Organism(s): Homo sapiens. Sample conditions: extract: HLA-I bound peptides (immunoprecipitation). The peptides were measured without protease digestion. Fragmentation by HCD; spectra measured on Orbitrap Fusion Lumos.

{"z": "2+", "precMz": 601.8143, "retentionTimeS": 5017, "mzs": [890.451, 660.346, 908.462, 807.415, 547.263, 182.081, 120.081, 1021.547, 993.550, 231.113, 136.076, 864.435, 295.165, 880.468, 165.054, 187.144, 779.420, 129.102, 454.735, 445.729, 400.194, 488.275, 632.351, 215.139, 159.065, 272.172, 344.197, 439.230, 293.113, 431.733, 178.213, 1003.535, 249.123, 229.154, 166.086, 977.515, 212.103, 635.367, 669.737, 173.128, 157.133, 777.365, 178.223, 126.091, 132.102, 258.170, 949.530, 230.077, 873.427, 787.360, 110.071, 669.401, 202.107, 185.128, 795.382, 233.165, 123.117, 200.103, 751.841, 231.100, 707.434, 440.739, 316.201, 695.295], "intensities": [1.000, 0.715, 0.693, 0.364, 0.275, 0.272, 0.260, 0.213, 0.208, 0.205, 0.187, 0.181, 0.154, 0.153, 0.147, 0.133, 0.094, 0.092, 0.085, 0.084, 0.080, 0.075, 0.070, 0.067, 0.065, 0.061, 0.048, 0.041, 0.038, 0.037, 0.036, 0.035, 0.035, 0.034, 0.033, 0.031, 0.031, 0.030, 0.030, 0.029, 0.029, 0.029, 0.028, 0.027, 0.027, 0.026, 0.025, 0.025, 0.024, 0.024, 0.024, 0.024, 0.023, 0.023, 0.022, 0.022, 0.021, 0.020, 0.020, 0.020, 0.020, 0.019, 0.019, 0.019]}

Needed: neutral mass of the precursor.
The expression (m/z − 1.00728) × 2 evaluates to 1201.614 Da.

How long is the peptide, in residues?
Number of residues: 9.

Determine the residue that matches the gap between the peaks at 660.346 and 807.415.
The residue mass of phenylalanine (F) is 147.068, which matches the gap of 147.069.

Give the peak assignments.
120.081	imm(F)
136.076	imm(Y)
182.081	y1
187.144	int. TI-CO
215.139	int. TI
231.113	int. FT-H2O
249.123	int. FT
295.165	y2
400.194	b3
445.729	b7-H2O(2+)
454.735	b7(2+)
547.263	b4
632.351	a5
660.346	b5
779.420	a6
807.415	b6
880.468	a7
890.451	b7-H2O
908.462	b7
993.550	a8
1003.535	b8-H2O
1021.547	b8

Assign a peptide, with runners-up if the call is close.
RQDFIFTIY [secure]

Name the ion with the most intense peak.
m/z: 890.451 | Ion: b7-H2O | Description: the first 7 residues (RQDFIFT), charge 1+ after loss of water